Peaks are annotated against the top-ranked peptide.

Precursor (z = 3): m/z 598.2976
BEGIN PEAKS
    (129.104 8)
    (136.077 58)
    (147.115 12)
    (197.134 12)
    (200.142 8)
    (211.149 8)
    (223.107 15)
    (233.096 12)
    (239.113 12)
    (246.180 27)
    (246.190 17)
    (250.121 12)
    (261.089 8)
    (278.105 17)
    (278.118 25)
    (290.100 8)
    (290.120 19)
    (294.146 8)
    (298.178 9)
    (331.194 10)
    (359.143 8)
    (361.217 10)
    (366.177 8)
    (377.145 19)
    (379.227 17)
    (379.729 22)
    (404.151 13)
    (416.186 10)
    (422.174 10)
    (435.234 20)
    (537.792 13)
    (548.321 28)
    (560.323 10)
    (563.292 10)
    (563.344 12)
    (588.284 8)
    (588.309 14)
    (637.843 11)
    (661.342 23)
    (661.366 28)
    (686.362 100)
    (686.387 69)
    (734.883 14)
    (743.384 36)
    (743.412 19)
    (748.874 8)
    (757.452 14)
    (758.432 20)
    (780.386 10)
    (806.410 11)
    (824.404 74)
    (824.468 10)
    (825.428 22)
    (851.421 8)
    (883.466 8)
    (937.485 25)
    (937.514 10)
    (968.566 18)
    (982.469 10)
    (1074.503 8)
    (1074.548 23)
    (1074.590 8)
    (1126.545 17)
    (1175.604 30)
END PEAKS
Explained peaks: 147.115 [y1+ +K], 246.180 [y2+ +V], 661.342 [y6+], 824.404 [y7+ +Y], 937.485 [y8+ +I], 1074.548 [y9+ +H], 537.792 [y9++], 1175.604 [y10+ +T], 588.309 [y10++], 637.843 [y11++ +V], 686.362 [y12++ +P], 743.384 [y13++ +N], 422.174 [b4+], 806.410 [y7-H2O+], 734.883 [y13-NH3++], 404.151 [b4-H2O+], 239.113 [int(TH)], 435.234 [int(PVTH)], 136.077 [imm Y]
Proposed peptide: GSYNPVTHIYTAQDVK - 0.99
Theoretical neutral mass: 1791.8792 Da; Error: -4.6 ppm; Source protein: Beta-hexosaminidase subunit alpha (HEXA, P06865)

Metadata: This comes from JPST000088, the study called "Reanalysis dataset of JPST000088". The biological source of the sample is Homo sapiens. Protease for the digest: trypsin. Spectra were acquired on TripleTOF 5600.